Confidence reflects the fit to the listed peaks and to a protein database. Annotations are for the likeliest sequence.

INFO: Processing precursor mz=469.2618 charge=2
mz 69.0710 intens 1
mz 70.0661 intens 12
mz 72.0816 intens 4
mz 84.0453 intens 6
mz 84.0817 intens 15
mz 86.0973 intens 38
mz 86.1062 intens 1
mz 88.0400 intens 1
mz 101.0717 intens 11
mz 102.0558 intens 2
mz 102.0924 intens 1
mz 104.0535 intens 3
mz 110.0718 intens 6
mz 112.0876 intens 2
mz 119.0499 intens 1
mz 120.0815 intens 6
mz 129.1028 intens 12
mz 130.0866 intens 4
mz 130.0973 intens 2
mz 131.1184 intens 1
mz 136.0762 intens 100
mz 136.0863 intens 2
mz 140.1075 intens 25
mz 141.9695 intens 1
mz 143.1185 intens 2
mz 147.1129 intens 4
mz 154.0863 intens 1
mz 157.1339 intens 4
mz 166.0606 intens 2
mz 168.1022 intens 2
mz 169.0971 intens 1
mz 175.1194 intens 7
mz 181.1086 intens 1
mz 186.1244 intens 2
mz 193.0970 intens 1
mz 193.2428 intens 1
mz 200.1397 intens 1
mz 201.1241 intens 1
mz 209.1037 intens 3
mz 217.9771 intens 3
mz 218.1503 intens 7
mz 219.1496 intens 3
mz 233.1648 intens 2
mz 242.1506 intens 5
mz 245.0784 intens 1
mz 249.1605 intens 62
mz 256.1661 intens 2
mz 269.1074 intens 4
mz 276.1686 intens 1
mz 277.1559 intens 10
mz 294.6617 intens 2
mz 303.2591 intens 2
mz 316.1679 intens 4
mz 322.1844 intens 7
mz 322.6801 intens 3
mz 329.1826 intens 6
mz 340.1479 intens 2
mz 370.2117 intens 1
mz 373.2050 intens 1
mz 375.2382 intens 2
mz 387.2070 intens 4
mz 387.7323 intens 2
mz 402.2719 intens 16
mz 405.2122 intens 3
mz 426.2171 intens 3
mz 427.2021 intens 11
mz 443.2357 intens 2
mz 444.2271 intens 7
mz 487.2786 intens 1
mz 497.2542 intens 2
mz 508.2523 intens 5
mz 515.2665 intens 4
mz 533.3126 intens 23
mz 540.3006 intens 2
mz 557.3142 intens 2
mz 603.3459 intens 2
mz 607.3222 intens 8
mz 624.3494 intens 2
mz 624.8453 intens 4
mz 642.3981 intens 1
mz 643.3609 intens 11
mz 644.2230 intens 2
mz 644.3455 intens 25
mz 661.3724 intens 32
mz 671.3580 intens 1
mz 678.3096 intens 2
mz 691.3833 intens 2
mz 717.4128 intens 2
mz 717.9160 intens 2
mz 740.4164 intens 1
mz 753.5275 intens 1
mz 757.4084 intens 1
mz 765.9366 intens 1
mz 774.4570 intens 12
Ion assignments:
  147.1129 y1
  218.1503 y2
  402.2719 y3
  533.3126 y4
  661.3724 y5
  774.4570 y6
  387.7323 y6²⁺
  277.1559 b2
  405.2122 b3
  129.1028 y1-H2O
  130.0866 y1-NH3
  200.1397 y2-H2O
  201.1241 y2-NH3
  644.3455 y5-NH3
  322.6801 y5-NH3²⁺
  387.2070 b3-H2O
  249.1605 a2
  242.1506 internal LQ
  256.1661 internal K(+56.03)A
  316.1679 internal MK(+56.03)
  444.2271 internal QMK(+56.03)
  515.2665 internal QMK(+56.03)A
  557.3142 internal LQMK(+56.03)
  84.0453 immonium Q-NH3
  84.0817 immonium K-NH3
  86.0973 immonium L/I
  101.0717 immonium Q
  104.0535 immonium M
  136.0762 immonium Y
Hits:
1) YLQMK(+56.03)AK: probable, 90%
Theoretical neutral mass: 936.5103 Da; Precursor error: -1.3 ppm; Matched intensity: 67%; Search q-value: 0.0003; Organism: Homo sapiens; Observed mass: 936.509 Da; Residues the ladder does not order: none

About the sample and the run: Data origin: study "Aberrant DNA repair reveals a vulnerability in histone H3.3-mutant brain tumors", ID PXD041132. Sample: Homo sapiens. Total extracts run on SDS-PAGE; histone and SNAP-H3.3 bands excised, propionylated, trypsin digested, C8 StageTip cleaned; C18 nanoLC 50-min gradient, Q Exactive HF DDA top10. Sample conditions: strain: U2OS; material: cells (histone gel bands from total extract). Digest: trypsin. Tandem mass spectra were obtained on Q Exactive HF by means of HCD fragmentation.